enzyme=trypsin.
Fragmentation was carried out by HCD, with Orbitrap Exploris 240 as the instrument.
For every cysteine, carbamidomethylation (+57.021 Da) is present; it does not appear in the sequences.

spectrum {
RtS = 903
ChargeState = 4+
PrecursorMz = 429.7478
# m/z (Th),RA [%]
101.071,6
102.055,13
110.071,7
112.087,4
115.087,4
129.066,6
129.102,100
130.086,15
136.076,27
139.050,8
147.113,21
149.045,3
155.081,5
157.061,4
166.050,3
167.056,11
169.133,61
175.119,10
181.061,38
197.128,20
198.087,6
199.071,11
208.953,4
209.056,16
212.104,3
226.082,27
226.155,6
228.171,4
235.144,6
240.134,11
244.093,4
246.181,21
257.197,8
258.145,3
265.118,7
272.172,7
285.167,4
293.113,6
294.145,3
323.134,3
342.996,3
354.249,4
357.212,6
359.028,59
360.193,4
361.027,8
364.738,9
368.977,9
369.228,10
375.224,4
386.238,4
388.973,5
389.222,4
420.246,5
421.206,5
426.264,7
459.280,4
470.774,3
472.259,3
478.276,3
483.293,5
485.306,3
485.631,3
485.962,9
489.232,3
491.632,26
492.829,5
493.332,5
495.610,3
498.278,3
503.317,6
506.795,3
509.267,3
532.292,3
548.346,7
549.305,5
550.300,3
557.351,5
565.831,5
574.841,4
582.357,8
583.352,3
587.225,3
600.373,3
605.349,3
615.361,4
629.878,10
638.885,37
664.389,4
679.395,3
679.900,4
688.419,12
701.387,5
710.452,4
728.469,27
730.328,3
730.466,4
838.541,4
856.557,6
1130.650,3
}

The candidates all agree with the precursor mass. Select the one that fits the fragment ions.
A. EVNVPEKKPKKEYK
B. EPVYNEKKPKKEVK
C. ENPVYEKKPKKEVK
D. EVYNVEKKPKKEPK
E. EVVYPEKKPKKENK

The answer is C.

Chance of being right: 99%
Peaks accounted for:
m/z 102.055: a1
m/z 129.102: y1-H2O
m/z 130.086: y1-NH3
m/z 136.076: immonium Y
m/z 147.113: y1
m/z 226.082: b2-H2O
m/z 228.171: y2-H2O
m/z 244.093: b2
m/z 246.181: y2
m/z 323.134: b3-H2O
m/z 354.249: internal KKP
m/z 357.212: y3-H2O
m/z 360.193: internal PVY
m/z 364.738: y6^2
m/z 368.977: y12^4
m/z 369.228: y12^4 M+1
m/z 375.224: y3
m/z 386.238: internal EKK
m/z 421.206: internal YEK
m/z 426.264: y10^3
m/z 459.280: y11^3
m/z 483.293: internal EKKP
m/z 485.306: y4-H2O
m/z 489.232: internal PVYE
m/z 491.632: y12^3
m/z 492.829: y8^2
m/z 493.332: y8^2 M+1
m/z 503.317: y4
m/z 548.346: y9-H2O^2
m/z 549.305: internal YEKK
m/z 557.351: y9^2
m/z 582.357: internal PKKEV
m/z 629.878: y10-H2O^2
m/z 638.885: y10^2
m/z 679.900: y11-NH3^2
m/z 688.419: y11^2
m/z 710.452: y6-H2O
m/z 728.469: y6
m/z 838.541: y7-H2O
m/z 856.557: y7